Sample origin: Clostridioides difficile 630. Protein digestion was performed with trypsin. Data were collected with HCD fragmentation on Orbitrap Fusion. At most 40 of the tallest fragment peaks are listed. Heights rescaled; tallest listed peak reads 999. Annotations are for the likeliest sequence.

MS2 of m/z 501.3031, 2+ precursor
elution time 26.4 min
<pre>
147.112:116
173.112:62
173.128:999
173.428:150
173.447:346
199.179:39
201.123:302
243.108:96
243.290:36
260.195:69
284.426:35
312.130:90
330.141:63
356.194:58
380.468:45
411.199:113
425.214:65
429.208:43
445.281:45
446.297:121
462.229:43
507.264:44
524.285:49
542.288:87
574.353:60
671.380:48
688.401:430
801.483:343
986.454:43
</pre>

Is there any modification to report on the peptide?
No, none.

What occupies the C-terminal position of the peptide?
Lysine (K).

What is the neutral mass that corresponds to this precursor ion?
Taking the proton mass 1.00728 off the m/z and then multiplying by 2 gives 1000.592 Da.

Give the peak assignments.
147.112 → y1 +K
260.195 → y2 +I
446.297 → y4 +SV
574.353 → y5 +Q
688.401 → y6 +N
801.483 → y7 +I
201.123 → b2 +SL
173.128 → a2
243.108 → internal NQ
312.130 → internal NQS-H2O
330.141 → internal NQS
356.194 → internal INQ
429.208 → internal NQSV

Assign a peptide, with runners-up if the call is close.
SLINQSVIK, almost certain, 99%

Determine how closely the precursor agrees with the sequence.
The expected m/z is 501.3031, making the error 0.0 ppm.

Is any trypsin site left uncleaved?
No site was missed.